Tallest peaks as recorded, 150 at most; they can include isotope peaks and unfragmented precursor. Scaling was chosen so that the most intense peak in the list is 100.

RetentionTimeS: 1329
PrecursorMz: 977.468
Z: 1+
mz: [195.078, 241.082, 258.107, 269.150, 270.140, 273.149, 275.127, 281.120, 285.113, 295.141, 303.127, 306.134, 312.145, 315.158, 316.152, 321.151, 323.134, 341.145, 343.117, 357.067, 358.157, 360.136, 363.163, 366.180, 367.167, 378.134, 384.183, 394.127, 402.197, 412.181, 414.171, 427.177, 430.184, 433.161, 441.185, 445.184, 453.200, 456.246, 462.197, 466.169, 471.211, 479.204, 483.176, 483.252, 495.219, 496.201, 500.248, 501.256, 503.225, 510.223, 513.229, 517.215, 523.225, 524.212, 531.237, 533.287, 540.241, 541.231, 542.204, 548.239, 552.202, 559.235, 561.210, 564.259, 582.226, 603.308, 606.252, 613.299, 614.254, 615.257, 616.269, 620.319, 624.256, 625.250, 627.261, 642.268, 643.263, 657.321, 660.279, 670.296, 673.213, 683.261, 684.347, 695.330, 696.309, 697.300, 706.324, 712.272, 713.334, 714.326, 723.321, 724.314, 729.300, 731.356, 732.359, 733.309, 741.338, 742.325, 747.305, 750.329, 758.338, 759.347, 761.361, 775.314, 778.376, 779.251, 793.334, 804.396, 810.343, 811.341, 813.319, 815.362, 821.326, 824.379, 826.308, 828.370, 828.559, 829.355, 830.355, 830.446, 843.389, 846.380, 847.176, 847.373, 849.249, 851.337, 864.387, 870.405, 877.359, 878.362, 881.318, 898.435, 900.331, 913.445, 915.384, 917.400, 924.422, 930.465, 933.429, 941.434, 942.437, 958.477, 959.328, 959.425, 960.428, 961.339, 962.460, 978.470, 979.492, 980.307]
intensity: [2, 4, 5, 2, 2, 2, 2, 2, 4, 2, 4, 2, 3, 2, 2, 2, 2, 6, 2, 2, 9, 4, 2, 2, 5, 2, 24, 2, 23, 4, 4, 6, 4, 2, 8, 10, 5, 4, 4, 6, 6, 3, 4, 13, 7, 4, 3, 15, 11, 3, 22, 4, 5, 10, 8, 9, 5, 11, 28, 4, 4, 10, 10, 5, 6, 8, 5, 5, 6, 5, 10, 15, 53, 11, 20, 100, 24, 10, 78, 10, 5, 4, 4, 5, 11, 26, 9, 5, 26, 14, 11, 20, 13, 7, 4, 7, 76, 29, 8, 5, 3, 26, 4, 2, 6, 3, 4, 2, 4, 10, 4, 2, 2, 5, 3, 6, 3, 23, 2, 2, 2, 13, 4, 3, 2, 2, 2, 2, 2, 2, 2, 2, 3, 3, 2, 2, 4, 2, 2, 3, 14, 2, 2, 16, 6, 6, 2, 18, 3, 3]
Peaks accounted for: 285.113 = internal SNT-H2O, 303.127 = internal SNT, 315.158 = internal NTV, 316.152 = internal EVS, 358.157 = b3, 402.197 = internal VSNT, 427.177 = b4-H2O, 430.184 = internal EVSN, 445.184 = b4, 531.237 = a5, 533.287 = y5, 541.231 = b5-H2O, 542.204 = b5-NH3, 559.235 = b5, 620.319 = y6, 642.268 = b6-H2O, 643.263 = b6-NH3, 660.279 = b6, 731.356 = a7, 732.359 = a7 13C, 741.338 = b7-H2O, 742.325 = b7-NH3, 759.347 = b7, 828.370 = b8-H2O, 829.355 = b8-NH3, 830.355 = b8-NH3 13C, 846.380 = b8, 847.373 = b8 13C
Rank 1: EEVSNTVSI [0.99]
Modifications: none
Molecular formula: C40H68N10O18
Calculated monoisotopic mass: 976.4713 Da
Intensity explained: 42%
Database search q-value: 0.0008
Protein match: Protein mono-ADP-ribosyltransferase TIPARP (TIPARP, Q7Z3E1)
Residues: 649-657

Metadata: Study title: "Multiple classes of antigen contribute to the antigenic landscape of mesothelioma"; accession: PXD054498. Sample organism: Homo sapiens. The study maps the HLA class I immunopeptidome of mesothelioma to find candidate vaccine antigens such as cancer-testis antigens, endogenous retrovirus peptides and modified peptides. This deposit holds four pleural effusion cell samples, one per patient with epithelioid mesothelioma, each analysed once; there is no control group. Recorded for this sample: material: pleural effusion cells; clinical group: epithelioid malignant pleural mesothelioma; extract: HLA class I peptides (W6/32 immunoprecipitation). No protease was added before measurement. The spectra were recorded on Bruker Daltonics timsTOF series.